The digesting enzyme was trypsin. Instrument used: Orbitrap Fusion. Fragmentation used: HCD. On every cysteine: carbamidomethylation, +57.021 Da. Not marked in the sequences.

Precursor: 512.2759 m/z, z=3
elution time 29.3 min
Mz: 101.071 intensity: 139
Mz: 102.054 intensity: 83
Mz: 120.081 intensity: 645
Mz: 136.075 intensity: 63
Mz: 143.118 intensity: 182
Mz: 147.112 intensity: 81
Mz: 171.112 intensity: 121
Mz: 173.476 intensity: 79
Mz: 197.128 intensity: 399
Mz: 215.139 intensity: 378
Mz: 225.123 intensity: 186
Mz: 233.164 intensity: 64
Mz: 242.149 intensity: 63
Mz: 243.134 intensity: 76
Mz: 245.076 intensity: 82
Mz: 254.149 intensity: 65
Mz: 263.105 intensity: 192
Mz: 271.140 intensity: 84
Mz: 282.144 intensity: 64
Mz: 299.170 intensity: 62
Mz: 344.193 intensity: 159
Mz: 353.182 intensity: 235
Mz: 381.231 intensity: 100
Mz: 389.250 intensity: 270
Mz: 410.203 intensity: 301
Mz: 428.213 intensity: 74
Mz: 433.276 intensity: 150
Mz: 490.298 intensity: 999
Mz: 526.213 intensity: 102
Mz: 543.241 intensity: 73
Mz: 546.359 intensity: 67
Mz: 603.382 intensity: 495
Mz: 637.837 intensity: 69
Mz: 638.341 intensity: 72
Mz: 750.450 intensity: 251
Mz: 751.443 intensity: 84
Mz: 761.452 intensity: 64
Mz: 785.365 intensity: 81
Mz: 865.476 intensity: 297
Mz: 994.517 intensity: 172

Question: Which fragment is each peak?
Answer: y1 at 147.112 | y2 at 389.250 | y3 at 490.298 | y4 at 603.382 | y5 at 750.450 | y6 at 865.476 | y7 at 994.517 | b2 at 243.134 | b4 at 428.213 | b7 at 785.365 | y10-H2O^2+ at 637.837 | b2-H2O at 225.123 | b3-H2O at 353.182 | b4-H2O at 410.203 | a1 at 102.054 | a2 at 215.139 | int(GL-CO) at 143.118 | int(GL) at 171.112 | int(LQ) at 242.149 | int(ED) at 245.076 | int(DF) at 263.105 | int(LQG) at 299.170 | int(TK[GG]) at 344.193 | immonium Q at 101.071 | immonium F at 120.081 | y10-H2O^2+ iso1 at 638.341

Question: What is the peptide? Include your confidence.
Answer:
1) ELQGLEDFITK[GG]K (confidence 95%)

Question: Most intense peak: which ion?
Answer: Identity of m/z 490.298: y3 - the last 3 residues (TKK), charge 1+.

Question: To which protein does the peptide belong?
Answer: Cytochrome P450 2A4 (Cyp2a4, P15392), residues 240 to 251 (shared; other genes: 1).

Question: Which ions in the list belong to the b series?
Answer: b2, b4 and b7.